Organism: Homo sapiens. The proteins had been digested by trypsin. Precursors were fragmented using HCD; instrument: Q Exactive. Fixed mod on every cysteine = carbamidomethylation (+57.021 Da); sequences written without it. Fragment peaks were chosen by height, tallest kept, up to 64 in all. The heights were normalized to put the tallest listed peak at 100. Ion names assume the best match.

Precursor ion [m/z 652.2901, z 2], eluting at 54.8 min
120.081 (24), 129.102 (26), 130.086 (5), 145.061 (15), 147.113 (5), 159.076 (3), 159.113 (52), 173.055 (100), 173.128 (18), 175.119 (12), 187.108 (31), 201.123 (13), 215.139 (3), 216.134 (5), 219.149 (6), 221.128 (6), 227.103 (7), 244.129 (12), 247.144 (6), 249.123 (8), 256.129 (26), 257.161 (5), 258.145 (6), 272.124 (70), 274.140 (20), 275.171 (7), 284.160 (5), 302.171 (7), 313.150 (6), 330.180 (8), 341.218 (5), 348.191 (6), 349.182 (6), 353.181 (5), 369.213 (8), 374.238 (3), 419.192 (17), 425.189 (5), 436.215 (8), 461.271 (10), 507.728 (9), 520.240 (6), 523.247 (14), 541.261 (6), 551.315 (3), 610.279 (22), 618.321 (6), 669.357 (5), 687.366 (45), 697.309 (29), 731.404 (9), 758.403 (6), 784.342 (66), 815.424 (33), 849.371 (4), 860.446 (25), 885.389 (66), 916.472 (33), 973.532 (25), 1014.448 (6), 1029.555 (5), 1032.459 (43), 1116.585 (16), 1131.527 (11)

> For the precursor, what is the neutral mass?
1302.566 Da; that is (m/z − 1.00728) times 2.

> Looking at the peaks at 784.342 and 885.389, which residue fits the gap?
Measured gap 101.047 versus residue mass 101.048: a match to threonine (T).

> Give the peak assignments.
120.081: immonium F, 145.061: a1, 173.055: b1, 175.119: y1, 219.149: int. VF-CO, 221.128: int. FT-CO, 244.129: a2, 247.144: int. VF, 249.123: int. FT, 272.124: b2, 330.180: int. VFT-H2O, 348.191: int. VFT, 349.182: y3, 419.192: b3, 436.215: y4, 507.728: y10-H2O++, 520.240: b4, 523.247: y5, 610.279: y6, 697.309: y7, 784.342: y8, 885.389: y9, 1014.448: y10-H2O, 1032.459: y10, 1131.527: y11

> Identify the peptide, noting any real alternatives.
1. (carb)-EVFTSSSSSSSR (0.90)

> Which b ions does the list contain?
b1, b2, b3 and b4.